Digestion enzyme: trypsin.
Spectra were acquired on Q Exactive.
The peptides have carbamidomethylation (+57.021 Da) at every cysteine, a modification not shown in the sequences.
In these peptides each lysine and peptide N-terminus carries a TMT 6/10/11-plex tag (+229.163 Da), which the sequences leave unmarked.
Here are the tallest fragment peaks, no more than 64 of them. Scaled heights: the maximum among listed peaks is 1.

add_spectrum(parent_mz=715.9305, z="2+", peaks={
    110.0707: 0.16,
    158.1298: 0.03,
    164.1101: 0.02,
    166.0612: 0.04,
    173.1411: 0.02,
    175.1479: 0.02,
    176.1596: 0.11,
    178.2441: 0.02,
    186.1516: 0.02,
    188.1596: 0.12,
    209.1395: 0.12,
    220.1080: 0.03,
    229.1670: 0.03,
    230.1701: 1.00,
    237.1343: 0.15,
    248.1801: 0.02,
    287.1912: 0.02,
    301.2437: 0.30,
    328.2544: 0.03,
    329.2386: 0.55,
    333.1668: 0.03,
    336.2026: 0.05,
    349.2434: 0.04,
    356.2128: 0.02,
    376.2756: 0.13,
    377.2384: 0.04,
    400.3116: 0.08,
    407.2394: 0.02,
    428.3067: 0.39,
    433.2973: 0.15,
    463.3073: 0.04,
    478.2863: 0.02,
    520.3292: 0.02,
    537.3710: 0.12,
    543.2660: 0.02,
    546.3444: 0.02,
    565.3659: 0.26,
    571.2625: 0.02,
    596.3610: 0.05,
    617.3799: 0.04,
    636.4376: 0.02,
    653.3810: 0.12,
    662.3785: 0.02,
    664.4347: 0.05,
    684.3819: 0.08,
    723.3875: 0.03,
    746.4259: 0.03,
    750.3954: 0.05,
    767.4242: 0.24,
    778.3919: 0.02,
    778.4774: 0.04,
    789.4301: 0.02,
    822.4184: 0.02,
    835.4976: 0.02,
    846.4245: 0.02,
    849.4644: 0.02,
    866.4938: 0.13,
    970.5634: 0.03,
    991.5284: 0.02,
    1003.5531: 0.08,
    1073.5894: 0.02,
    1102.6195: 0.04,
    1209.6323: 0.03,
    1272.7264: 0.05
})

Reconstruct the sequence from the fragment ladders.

In neutral form, the 2+ precursor at m/z 715.9305 has a mass of 1429.846 Da.

Reading from the C-terminal end, the y series starts at water plus a proton (19.018):
y1 376.2756: +357.2578 = K(+229.16)
y2 433.2973: +57.0217 = G
y3 596.3610: +163.0637 = Y
y4 653.3810: +57.0200 = G
y5 767.4242: +114.0432 = N
y6 866.4938: +99.0696 = V
y7 1003.5531: +137.0593 = H
y8 1102.6195: +99.0664 = V
Last y -> MH+ (whole peptide): 328.23 = V with the terminal +229.16

b series, read from the N-terminus, starting from a proton (1.007):
b1 329.2386: +328.2313 = V with the terminal +229.16
b2 428.3067: +99.0681 = V
b3 565.3659: +137.0592 = H
b4 664.4347: +99.0688 = V
b5 778.4774: +114.0427 = N
b6 835.4976: +57.0202 = G
Gap from the last b ion to MH+ - H2O: 577.35 = a gap that this step does not resolve

So the match is VVHVNGYGK, and its mass works out to 1429.845 Da.

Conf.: secure
Ion assignments: imm H = 110.0707 | int. VH-CO = 209.1395 | intact tag = 230.1701 | int. VH = 237.1343 | a1 = 301.2437 | b1 = 329.2386 | int. VHV = 336.2026 | y1 = 376.2756 | a2 = 400.3116 | b2 = 428.3067 | y2 = 433.2973 | a3 = 537.3710 | b3 = 565.3659 | y3 = 596.3610 | a4 = 636.4376 | y4 = 653.3810 | b4 = 664.4347 | y5-NH3 = 750.3954 | y5 = 767.4242 | b5 = 778.4774 | b6 = 835.4976 | y6-NH3 = 849.4644 | y6 = 866.4938 | y7 = 1003.5531 | y8 = 1102.6195